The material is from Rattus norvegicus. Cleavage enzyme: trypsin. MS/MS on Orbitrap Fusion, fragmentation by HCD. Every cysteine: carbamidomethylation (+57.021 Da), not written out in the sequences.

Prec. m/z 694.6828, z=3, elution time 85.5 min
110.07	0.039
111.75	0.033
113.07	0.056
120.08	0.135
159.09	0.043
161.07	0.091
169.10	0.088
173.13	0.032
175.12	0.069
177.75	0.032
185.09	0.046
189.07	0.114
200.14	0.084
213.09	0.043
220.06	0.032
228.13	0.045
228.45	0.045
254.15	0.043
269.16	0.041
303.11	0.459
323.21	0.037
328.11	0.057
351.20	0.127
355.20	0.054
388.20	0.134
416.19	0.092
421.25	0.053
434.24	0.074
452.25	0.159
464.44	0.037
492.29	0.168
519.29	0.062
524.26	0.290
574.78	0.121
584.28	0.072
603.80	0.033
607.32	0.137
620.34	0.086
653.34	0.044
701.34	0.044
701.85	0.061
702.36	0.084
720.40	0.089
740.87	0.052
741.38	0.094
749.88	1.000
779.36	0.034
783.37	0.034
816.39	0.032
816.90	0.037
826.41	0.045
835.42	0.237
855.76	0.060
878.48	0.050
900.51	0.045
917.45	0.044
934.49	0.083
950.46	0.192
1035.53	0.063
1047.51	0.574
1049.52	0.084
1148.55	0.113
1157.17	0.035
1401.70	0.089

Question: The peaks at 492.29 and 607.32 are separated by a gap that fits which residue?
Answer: The observed gap, 115.03, agrees with the residue mass of aspartate (D), 115.03.

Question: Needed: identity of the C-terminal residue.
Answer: Arginine, written R.

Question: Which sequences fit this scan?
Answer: {"GMNLPAPPGVTPDDLDAFVR": "very high"}

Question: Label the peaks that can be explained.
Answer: 120.08 immonium F; 161.07 a2; 169.10 int. PA; 175.12 y1; 185.09 int. PD-CO; 189.07 b2; 200.14 int. NL-CO; 213.09 int. PD; 228.13 int. NL; 254.15 int. PGV; 303.11 b3; 328.11 int. PDD; 351.20 int. PPGV; 355.20 int. PGVT; 388.20 a4; 416.19 b4; 421.25 y3; 452.25 int. PPGVT; 492.29 y4; 519.29 int. PAPPGV; 524.26 y9(2+); 574.78 y10(2+); 584.28 b6; 607.32 y5; 701.34 y13(2+); 701.85 y13(2+) iso1; 702.36 y13(2+) iso2; 720.40 y6; 740.87 y14-H2O(2+); 741.38 y14-NH3(2+); 749.88 y14(2+); 835.42 b9; 917.45 b10-NH3; 934.49 b10; 950.46 y8; 1035.53 b11; 1047.51 y9; 1148.55 y10; 1401.70 y13